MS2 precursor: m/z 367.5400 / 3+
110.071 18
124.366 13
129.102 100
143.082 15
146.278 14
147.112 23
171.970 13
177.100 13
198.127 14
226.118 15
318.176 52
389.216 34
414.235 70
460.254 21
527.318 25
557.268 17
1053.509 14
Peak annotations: y1 147.112 | y3 318.176 | y4 389.216 | y5 460.254 | b4 414.235 | b5 527.318 | y1-18 129.102 | y6-17 557.268 | internal-AA 143.082
ID: KVDALNAAGNK, 0.99
Modified residues: none
Monoisotopic mass: 1099.5986 Da
Precursor mass error: -0.4 ppm
Share of listed intensity explained: 76%
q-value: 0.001
From protein: Small ribosomal subunit protein uS19 (rpsS, A0ABX6JFL6)
Location: 18-28
Neutral mass: 1099.598 Da

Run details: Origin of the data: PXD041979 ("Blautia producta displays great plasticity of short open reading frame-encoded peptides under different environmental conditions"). The specimen is from Blautia producta ATCC 27340 = DSM 2950. These conditions combined YCFA or BHI medium, different pH values and supplements (yeast extract, short-chain fatty acids or LPS). Full proteomes and low-molecular-weight fractions (after acidic or basic depletion of large proteins) were analysed by bottom-up proteomics, and two conditions were also analysed by top-down proteomics. Digested with trypsin. How were the ions fragmented? By HCD.